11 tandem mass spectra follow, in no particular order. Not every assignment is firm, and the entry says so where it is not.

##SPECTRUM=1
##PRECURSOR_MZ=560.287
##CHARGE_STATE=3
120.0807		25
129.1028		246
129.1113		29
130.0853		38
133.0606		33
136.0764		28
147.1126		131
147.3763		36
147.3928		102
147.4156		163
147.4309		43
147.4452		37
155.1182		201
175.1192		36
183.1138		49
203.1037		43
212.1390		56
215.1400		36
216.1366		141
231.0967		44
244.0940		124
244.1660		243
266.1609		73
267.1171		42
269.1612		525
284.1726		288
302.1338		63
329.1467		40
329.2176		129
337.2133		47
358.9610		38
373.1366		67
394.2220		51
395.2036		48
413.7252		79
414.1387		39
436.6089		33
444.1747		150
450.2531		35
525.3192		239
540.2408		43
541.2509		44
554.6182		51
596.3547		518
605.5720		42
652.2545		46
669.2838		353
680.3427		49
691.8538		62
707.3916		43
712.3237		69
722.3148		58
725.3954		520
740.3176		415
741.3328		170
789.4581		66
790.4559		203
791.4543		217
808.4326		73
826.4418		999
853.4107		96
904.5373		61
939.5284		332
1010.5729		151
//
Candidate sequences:
1. GGT[Dehydrated]VDQEALTEALQHK (confidence 80%)
2. other (confidence 20%)
Assigned peaks: 826.4418 y7; 725.3954 y6; 596.3547 y5; 740.3176 b8; 669.2838 b7; 939.5284 y8; 284.1726 y2; 129.1028 y1-H2O; 525.3192 y4; 155.1182 internal-T[Dehydrated]V-CO; 1010.5729 y9; 444.1747 internal-DQEA; 147.1126 y1; 244.0940 internal-DQ; 853.4107 b9; 413.7252 y7++; 266.1609 y2-H2O; 808.4326 y7-H2O; 712.3237 a8; 373.1366 internal-DQE; 302.1338 internal-TEA; 691.8538 y12++; 722.3148 b8-H2O; 394.2220 y3-H2O; 554.6182 precursor-NH3+++; 183.1138 internal-T[Dehydrated]V; 395.2036 y3-NH3; 652.2545 b7-NH3; 231.0967 internal-TE; 707.3916 y6-H2O; 540.2408 b6; 203.1037 internal-TE-CO; 329.1467 internal-QEA; 130.0853 y1-NH3; 215.1400 internal-LT

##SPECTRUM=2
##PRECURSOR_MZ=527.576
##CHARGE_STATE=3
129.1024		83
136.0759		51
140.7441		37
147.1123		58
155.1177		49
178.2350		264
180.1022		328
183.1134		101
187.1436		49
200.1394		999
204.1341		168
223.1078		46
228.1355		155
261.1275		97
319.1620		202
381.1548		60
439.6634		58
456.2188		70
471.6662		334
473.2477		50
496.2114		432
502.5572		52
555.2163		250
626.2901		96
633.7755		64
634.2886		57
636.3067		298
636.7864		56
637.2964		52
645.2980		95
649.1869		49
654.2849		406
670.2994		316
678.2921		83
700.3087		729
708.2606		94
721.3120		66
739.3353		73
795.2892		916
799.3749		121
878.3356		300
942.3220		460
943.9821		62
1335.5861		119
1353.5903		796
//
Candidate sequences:
1. NLSTDNHVPM[Oxidation]HN[Deamidated]GK (confidence 90%)
2. NLSTDNHVP[Oxidation]MHN[Deamidated]GK (confidence 5%)
Too few site-determining ions to place the modification firmly.
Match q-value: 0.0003 | Residues the ladder does not order: N1-L2, T4-H7, P9-M10
Assigned peaks (best match): 200.1394 a2; 1353.5903 y12; 700.3087 y6; 636.3067 y6-CH4SO; 319.1620 y3; 204.1341 y2; 228.1355 b2; 799.3749 y7; 1335.5861 y12-H2O; 129.1024 y1-H2O; 456.2188 y4; 633.7755 y11++; 147.1123 y1

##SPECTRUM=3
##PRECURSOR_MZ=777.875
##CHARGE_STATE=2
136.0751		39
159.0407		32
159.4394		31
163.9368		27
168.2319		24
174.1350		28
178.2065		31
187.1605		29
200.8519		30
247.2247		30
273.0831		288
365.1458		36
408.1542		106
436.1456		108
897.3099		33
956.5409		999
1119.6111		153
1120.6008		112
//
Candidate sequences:
1. [Carbamyl]-DNYYPITEILDR (confidence 40%)
2. other (confidence 60%)
Assigned peaks: 956.5409 y8; 273.0831 b2; 1119.6111 y9; 436.1456 b3; 408.1542 a3; 136.0751 Y immonium; 159.0407 b1

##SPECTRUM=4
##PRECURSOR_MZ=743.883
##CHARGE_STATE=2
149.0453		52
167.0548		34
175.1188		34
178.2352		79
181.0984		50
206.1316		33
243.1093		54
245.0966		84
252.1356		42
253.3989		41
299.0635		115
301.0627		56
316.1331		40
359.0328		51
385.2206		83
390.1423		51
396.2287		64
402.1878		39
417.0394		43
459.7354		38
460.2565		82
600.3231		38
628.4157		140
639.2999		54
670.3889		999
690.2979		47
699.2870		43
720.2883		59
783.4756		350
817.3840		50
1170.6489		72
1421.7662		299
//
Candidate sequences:
1. M[Oxidation]PAC[Carbamidomethyl]NILPLGQQK isolated at M+1 (confidence 85%)
2. other (confidence 15%)
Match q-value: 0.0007 | Residues the ladder does not order: M1-P2, C4-I6, P8-L9, G10-K13
Assigned peaks: 670.3889 y6; 783.4756 y7; 245.0966 b2; 385.2206 y3-H2O; 460.2565 y4; 1170.6489 y10; 396.2287 internal-PLGQ; 181.0984 b2-CH4SO; 252.1356 b3-CH4SO; 316.1331 b3

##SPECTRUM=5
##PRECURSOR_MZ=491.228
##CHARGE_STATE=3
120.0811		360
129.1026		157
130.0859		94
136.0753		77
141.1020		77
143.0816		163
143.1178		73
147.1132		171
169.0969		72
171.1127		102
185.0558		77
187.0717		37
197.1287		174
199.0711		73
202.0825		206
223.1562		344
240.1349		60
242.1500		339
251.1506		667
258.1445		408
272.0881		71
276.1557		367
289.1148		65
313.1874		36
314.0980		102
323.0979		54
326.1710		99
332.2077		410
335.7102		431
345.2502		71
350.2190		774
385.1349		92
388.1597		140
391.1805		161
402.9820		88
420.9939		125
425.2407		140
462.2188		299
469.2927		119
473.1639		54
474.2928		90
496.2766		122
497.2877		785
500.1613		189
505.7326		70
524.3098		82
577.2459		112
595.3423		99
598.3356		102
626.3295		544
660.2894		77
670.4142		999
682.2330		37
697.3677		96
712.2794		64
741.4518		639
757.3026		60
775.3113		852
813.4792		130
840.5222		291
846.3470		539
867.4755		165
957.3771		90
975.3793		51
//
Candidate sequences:
1. HLVFEADT[Dehydrated]DADEK (confidence 65%)
2. HLVFEAD[Dehydrated]TDADEK (confidence 20%)
3. HLVFEADTD[Dehydrated]ADEK (confidence 5%)
Too few site-determining ions to place the modification firmly.
Assigned peaks (best match): 775.3113 y7; 497.2877 b4; 350.2190 b3; 251.1506 b2; 626.3295 b5; 846.3470 y8; 332.2077 b3-H2O; 258.1445 y2-H2O; 276.1557 y2; 120.0811 F immonium; 223.1562 a2; 462.2188 y4; 147.1132 y1; 391.1805 y3; 129.1026 y1-H2O; 388.1597 y7++; 469.2927 a4; 577.2459 y5; 598.3356 a5; 314.0980 internal-DT[Dehydrated]D; 697.3677 b6; 130.0859 y1-NH3; 385.1349 internal-ADT[Dehydrated]D; 957.3771 y9-H2O; 660.2894 y6; 199.0711 internal-DT[Dehydrated]; 505.7326 b9++; 757.3026 y7-H2O; 187.0717 internal-AD

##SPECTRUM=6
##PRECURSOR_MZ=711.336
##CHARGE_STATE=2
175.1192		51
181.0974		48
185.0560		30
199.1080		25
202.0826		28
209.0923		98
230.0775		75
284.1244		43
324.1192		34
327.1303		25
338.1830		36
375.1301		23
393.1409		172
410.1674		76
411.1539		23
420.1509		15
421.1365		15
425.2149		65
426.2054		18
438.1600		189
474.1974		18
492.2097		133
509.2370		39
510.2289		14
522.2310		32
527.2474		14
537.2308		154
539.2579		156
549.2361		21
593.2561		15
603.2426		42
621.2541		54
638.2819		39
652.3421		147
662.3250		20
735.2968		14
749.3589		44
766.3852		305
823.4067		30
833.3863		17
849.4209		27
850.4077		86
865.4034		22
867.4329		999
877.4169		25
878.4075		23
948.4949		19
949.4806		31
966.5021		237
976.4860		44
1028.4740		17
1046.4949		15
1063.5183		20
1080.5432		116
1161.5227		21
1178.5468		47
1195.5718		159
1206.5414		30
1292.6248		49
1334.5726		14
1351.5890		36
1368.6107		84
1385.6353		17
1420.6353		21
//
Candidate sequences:
1. EPN[Deamidated]NVTNLNSYR (confidence 99%)
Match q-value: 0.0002 | Residues the ladder does not order: none
Assigned peaks: 867.4329 y7; 766.3852 y6; 966.5021 y8; 438.1600 b4-H2O; 1195.5718 y10; 539.2579 y4; 537.2308 b5-H2O; 652.3421 y5; 1080.5432 y9; 209.0923 b2-H2O; 850.4077 y7-NH3; 230.0775 internal-N[Deamidated]N; 425.2149 y3; 175.1192 y1; 1292.6248 y11; 1178.5468 y10-NH3; 749.3589 y6-NH3; 638.2819 b6-H2O; 338.1830 y2; 324.1192 b3-H2O; 522.2310 y4-NH3; 949.4806 y8-NH3; 202.0826 internal-NS; 849.4209 y7-H2O; 199.1080 a2; 327.1303 internal-PN[Deamidated]N; 865.4034 b8-H2O; 1063.5183 y9-NH3; 948.4949 y8-H2O; 527.2474 internal-PN[Deamidated]NVT

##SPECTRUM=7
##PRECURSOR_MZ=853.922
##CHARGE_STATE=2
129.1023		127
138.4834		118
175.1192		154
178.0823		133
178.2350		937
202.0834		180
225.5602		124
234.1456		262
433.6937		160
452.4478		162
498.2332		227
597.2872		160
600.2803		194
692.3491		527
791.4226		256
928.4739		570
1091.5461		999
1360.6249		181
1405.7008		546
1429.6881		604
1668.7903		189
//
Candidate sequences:
1. GGSVSGAVYHVSEEISK isolated at M+1 (confidence 90%)
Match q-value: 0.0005 | Residues the ladder does not order: G1-S3, S5-V8, S12-I15, S16-K17
Assigned peaks: 1091.5461 y9; 928.4739 y8; 1405.7008 y13; 692.3491 y6; 234.1456 y2; 791.4226 y7; 498.2332 b7-H2O; 202.0834 b3; 129.1023 y1-H2O

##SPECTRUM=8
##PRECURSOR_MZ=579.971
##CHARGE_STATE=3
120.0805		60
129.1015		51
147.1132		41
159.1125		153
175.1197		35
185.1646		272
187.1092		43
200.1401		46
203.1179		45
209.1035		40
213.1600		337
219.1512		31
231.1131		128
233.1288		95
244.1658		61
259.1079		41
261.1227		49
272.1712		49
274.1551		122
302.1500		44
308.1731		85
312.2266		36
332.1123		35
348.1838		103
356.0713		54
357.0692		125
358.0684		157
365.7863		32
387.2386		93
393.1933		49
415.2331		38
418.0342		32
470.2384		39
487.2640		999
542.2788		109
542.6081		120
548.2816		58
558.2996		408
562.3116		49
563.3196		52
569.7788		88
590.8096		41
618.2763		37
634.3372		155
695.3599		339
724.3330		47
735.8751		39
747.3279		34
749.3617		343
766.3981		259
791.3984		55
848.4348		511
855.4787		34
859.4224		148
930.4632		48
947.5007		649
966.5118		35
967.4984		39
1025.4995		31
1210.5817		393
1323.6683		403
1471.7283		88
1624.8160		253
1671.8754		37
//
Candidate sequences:
1. IAT[Dehydrated]FLDESIAHAPGASR (confidence 85%)
2. other (confidence 15%)
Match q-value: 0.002 | Residues the ladder does not order: A2-T3, P13-S16
Assigned peaks: 487.2640 y5; 558.2996 y6; 1323.6683 y13; 1210.5817 y12; 695.3599 y7; 766.3981 y8; 1624.8160 y16; 859.4224 b8; 231.1131 internal-T[Dehydrated]F; 542.6081 y16+++ isotope; 542.2788 y16+++; 348.1838 y7++; 387.2386 a4; 120.0805 F immonium; 548.2816 y11++; 203.1179 internal-T[Dehydrated]F-CO; 302.1500 internal-AT[Dehydrated]F; 590.8096 b11++; 209.1035 internal-AH; 470.2384 y5-NH3; 735.8751 y14++; 415.2331 b4; 175.1197 y1; 966.5118 y10; 332.1123 internal-DES

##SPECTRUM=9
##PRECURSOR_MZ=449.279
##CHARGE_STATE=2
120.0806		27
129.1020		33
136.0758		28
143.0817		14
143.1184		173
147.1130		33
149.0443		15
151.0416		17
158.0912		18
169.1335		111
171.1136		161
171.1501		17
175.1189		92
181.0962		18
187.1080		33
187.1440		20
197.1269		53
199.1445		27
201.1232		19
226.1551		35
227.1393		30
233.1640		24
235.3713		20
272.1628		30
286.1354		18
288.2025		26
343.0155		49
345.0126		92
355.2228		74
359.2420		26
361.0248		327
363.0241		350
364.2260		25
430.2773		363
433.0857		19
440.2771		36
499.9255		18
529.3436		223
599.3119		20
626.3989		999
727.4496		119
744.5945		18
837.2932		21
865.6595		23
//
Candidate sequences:
1. GLTPVAAIR (confidence 99%)
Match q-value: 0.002 | Residues the ladder does not order: G1-L2
Assigned peaks: 626.3989 y6; 430.2773 y4; 529.3436 y5; 143.1184 a2; 171.1136 b2; 727.4496 y7; 169.1335 internal-PV-CO; 175.1189 y1; 355.2228 y7-H2O++; 197.1269 internal-PV; 440.2771 precursor-H2O++; 272.1628 b3; 288.2025 y2; 359.2420 y3; 364.2260 y7++; 158.0912 y1-NH3; 143.0817 internal-AA

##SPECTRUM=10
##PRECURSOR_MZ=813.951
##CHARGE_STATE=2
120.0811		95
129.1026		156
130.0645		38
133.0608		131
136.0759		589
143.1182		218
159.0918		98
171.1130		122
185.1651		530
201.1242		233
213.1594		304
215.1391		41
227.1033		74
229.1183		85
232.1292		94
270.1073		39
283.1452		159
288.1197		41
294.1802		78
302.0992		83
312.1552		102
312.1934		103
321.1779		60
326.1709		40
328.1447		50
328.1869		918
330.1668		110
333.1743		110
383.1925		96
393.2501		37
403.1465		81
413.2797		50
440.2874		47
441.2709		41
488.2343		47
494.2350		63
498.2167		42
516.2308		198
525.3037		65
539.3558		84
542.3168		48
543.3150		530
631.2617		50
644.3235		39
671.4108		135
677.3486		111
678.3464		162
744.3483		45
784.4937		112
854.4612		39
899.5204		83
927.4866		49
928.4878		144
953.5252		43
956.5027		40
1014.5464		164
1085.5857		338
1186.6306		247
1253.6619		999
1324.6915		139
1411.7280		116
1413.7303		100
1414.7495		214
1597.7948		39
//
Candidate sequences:
1. LVDLTADDLKPLTVN (confidence 99%)
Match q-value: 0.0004 | Residues the ladder does not order: L1-V2, P11-L12
Assigned peaks: 328.1869 b3; 543.3150 y5; 185.1651 a2; 1085.5857 y10; 213.1594 b2; 1186.6306 y11; 201.1242 internal-TV; 1414.7495 y13; 1014.5464 y9; 671.4108 y6; 133.0608 y1; 784.4937 y7; 333.1743 y3; 330.1668 internal-DLT; 312.1934 internal-PLT; 312.1552 internal-DLT-H2O; 232.1292 y2; 229.1183 internal-DL; 302.0992 internal-ADD; 899.5204 y8; 403.1465 internal-TADD; 294.1802 internal-PLT-H2O; 525.3037 y5-H2O; 542.3168 b5; 440.2874 internal-KPLT; 441.2709 b4; 215.1391 internal-LT; 288.1197 internal-TAD; 956.5027 b9; 270.1073 internal-TAD-H2O

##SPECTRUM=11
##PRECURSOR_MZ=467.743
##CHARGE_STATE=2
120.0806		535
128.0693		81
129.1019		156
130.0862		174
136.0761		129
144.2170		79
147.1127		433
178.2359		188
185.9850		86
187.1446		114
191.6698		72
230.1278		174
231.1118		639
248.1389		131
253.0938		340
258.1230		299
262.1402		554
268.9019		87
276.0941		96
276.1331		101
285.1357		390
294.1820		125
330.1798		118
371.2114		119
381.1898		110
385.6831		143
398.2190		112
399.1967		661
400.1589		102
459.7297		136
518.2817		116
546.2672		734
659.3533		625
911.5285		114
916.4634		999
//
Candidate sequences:
1. QFLFHDK (confidence 99%)
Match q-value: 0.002 | Residues the ladder does not order: Q1-F2
Assigned peaks: 546.2672 y4; 399.1967 y3; 659.3533 y5; 262.1402 y2; 120.0806 F immonium; 147.1127 y1; 285.1357 internal-FH; 253.0938 internal-HD; 258.1230 b2-H2O; 130.0862 y1-NH3; 129.1019 y1-H2O; 385.6831 b6-H2O++; 248.1389 a2; 371.2114 b3-H2O; 330.1798 y5++; 518.2817 b4-H2O; 398.2190 internal-LFH; 381.1898 y3-H2O; 400.1589 internal-FHD; 276.1331 b2

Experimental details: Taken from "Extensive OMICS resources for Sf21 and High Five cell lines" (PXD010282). Species listed for the study: Spodoptera frugiperda and Trichoplusia ni. enzyme=trypsin. These are deconvoluted peaks, so an ion of higher charge, the precursor included, can appear at its 1+ m/z.